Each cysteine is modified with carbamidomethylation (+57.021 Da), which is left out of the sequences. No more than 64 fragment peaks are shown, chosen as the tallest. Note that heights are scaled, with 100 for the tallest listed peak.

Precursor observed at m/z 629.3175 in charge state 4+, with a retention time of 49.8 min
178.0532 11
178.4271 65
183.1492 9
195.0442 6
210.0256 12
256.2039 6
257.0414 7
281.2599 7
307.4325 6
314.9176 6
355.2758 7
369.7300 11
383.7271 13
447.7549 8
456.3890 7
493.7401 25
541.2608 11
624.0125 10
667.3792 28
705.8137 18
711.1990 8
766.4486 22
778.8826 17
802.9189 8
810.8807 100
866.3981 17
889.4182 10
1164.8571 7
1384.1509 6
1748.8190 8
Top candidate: TPKSPVGVQPILNEHTFCAGM(ox)SK
Posterior probability: 0.60
Precursor neutral mass: 2513.241 Da
Peak annotations:
b8(2+) 383.7271
b9(2+) 447.7549
b7 667.3792
y12(2+) 705.8137
b8 766.4486
y14-CH4SO(2+) 778.8826
y14(2+) 810.8807
y15-NH3(2+) 866.3981
y15 1748.8190

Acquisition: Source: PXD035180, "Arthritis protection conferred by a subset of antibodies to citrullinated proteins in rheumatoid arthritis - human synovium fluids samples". This sample is of Homo sapiens origin. Conditions of this sample: material: synovial fluid, immunoprecipitated; clinical group: rheumatoid arthritis. Digestion enzyme: trypsin. The instrument was Orbitrap Fusion Lumos, and the fragmentation method was HCD.